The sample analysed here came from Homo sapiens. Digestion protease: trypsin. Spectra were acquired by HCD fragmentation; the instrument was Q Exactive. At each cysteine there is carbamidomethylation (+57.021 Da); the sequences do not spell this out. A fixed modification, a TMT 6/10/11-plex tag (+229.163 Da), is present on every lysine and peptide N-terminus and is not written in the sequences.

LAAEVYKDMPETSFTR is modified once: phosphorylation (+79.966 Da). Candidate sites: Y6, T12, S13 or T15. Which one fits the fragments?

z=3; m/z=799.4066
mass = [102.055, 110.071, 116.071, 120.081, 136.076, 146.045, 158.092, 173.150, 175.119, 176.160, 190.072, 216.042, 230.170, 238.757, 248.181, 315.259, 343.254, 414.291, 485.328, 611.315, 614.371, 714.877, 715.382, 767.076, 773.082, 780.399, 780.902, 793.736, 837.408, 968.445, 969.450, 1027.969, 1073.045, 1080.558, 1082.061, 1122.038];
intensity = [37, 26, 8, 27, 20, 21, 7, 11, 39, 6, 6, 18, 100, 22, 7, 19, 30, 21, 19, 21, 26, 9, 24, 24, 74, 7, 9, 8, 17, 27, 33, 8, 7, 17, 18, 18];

What is seen for y5 at 611.315, y7 at 837.408 and y8 at 968.445 fits Y6 and does not fit T12. When tested against y5 at 611.315, y7 at 837.408 and y8 at 968.445, the placement at Y6 holds and the placement at S13 does not. y5 at 611.315, y7 at 837.408 and y8 at 968.445: consistent with Y6, not with T15. The site of modification is Y6; the peptide is LAAEVY[Phospho]KDMPETSFTR.

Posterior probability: 99%
Fragment annotation: {"102.06": "immonium E", "120.08": "immonium F", "136.08": "immonium Y", "158.09": "y1-NH3", "175.12": "y1", "216.04": "immonium Y(ph)", "230.17": "intact tag", "315.26": "a1", "343.25": "b1", "414.29": "b2", "485.33": "b3", "611.32": "y5", "614.37": "b4", "714.88": "b8++", "780.40": "b9++", "780.90": "b9++ iso1", "837.41": "y7", "968.45": "y8"}